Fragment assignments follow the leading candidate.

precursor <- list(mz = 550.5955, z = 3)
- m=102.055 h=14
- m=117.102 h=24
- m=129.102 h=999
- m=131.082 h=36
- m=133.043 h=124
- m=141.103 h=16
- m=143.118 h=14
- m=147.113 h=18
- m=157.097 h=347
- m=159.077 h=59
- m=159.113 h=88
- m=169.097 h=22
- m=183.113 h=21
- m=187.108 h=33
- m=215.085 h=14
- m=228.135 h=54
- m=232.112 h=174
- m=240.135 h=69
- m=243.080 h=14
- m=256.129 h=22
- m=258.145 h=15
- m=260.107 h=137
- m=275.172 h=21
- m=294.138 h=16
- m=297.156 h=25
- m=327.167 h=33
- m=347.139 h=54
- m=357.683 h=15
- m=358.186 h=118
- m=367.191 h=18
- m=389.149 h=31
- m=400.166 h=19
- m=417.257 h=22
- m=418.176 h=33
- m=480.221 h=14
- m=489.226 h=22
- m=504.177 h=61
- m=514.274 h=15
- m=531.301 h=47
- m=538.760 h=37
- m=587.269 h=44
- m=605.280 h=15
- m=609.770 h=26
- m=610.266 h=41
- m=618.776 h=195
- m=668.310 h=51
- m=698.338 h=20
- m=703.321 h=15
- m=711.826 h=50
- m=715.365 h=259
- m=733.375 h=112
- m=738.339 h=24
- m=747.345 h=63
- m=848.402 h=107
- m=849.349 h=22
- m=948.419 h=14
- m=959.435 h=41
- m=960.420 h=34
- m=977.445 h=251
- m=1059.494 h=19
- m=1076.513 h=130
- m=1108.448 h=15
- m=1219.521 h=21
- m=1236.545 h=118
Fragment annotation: 147.113 y1 +K, 417.257 y3 +NR, 531.301 y4 +N, 733.375 y5 +W(+15.99), 367.191 y5(2+), 848.402 y6 +D, 977.445 y7 +E, 489.226 y7(2+), 1076.513 y8 +V, 538.760 y8(2+), 1236.545 y9 +C(+57.02), 618.776 y9(2+), 668.310 y10(2+) +V, 711.826 y11(2+) +S, 747.345 y12(2+) +A, 157.097 b2 +GV, 228.135 b3 +A, 514.274 y4-NH3, 959.435 y7-H2O, 960.420 y7-NH3, 480.221 y7-H2O(2+), 1059.494 y8-NH3, 1219.521 y9-NH3, 609.770 y9-H2O(2+), 610.266 y9-NH3(2+), 738.339 y12-H2O(2+), 297.156 b4-H2O, 129.102 a2, 131.082 int. AS-CO, 159.077 int. AS, 159.113 int. SV-CO, 169.097 int. SV-H2O, 187.108 int. SV, 232.112 int. VC(+57.02)-CO, 240.135 int. VAS-H2O, 258.145 int. VAS, 260.107 int. VC(+57.02), 347.139 int. SVC(+57.02), 389.149 int. C(+57.02)VE, 418.176 int. ASVC(+57.02), 504.177 int. C(+57.02)VED, 587.269 int. W(+15.99)NNR, 102.055 imm(E), 133.043 imm(C(cam))
Suggested sequence: GVASVC(+57.02)VEDW(+15.99)NNRK, probability 90%
Molecular formula: C68H108N22O24S | Calculated monoisotopic mass: 1648.7628 Da | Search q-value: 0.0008 | Protein match: Immunoglobulin heavy constant mu (Ighm, P01872) | Residues: 287-300 | Taxon: Mus musculus | Measured neutral mass: 1648.765 Da | Residues the ladder does not order: G1-V2, N12-R13

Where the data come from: Source organism: Mus musculus. Sample details: material: blood plasma. Protein cleavage by trypsin. The fragmentation method was HCD.